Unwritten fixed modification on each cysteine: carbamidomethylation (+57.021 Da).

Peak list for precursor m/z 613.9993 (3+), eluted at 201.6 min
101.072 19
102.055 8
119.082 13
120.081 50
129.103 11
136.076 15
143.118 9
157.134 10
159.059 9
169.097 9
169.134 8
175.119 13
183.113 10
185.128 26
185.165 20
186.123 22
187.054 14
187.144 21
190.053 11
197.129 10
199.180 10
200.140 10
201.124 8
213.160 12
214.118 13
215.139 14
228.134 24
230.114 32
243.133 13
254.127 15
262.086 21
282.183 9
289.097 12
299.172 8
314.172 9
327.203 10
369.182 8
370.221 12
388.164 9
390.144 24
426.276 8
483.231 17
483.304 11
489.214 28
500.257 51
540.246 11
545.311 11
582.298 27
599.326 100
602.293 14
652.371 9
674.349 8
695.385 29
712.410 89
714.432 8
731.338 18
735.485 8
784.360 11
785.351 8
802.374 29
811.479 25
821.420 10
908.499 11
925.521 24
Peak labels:
imm Q: 101.072
imm E: 102.055
int(AL-28): 157.134
int(AL): 185.128
int(VL-28): 185.165
int(NV-28): 186.123
int(QV-28): 200.140
int(VL): 213.160
int(NV): 214.118
int(LE-28): 215.139
int(QV): 228.134
y2: 230.114
int(LE): 243.133
b2: 262.086
int(CQ): 289.097
int(ALN): 299.172
int(LEA): 314.172
int(LNV): 327.203
int(VNR): 370.221
int(CQV): 388.164
b3: 390.144
y4-17: 483.231
int(LVNR): 483.304
b4: 489.214
y4: 500.257
y5-17: 582.298
y5: 599.326
b5: 602.293
y6-17: 695.385
y6: 712.410
b6: 731.338
b7-18: 784.360
b7-17: 785.351
b7: 802.374
y7: 811.479
y8-17: 908.499
y8: 925.521
Shortlist:
1. TCQVLEALNVLVNRPN - high, 99%
Mods: only the fixed ones
Calculated mass: 1838.9673 Da
Mass error: +4.8 ppm
Explained intensity: 72%
Backbone bonds with an ion: 12 of 15
From protein: Ubiquitin/ISG15-conjugating enzyme E2 L6 (UBE2L6, O14933)
Location: 101-116
Organism: Homo sapiens
Measured neutral mass: 1838.976 Da
Order not shown by the fragments: T1-C2, N13-R14, P15-N16

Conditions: The biological material was derived from Homo sapiens. The sample: material: breast tumour tissue (FFPE) spiked with super-SILAC mix. The fragmentation method was HCD.